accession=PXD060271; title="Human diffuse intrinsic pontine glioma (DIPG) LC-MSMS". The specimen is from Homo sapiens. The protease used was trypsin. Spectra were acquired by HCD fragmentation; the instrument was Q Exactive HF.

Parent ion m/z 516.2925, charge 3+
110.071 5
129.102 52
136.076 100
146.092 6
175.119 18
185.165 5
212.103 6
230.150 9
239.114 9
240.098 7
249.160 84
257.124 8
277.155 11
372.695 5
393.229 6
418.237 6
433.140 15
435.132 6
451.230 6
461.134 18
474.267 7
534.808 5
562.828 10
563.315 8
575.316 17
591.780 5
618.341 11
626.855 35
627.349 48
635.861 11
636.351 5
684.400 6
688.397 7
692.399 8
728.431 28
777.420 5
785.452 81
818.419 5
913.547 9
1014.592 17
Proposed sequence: YIQQTKPLTLE[Carbamidomethyl]R
Match confidence: moderate
Fragment annotation: 136.076 = immonium Y | 175.119 = y1 | 230.150 = int. TK | 249.160 = a2 | 257.124 = int. QQ | 277.155 = b2 | 393.229 = y6^2 | 474.267 = y3 | 562.828 = y9-H2O^2 | 563.315 = y9-NH3^2 | 575.316 = y4 | 626.855 = y10-H2O^2 | 627.349 = y10-NH3^2 | 635.861 = y10^2 | 688.397 = y5 | 692.399 = y11^2 | 785.452 = y6 | 913.547 = y7 | 1014.592 = y8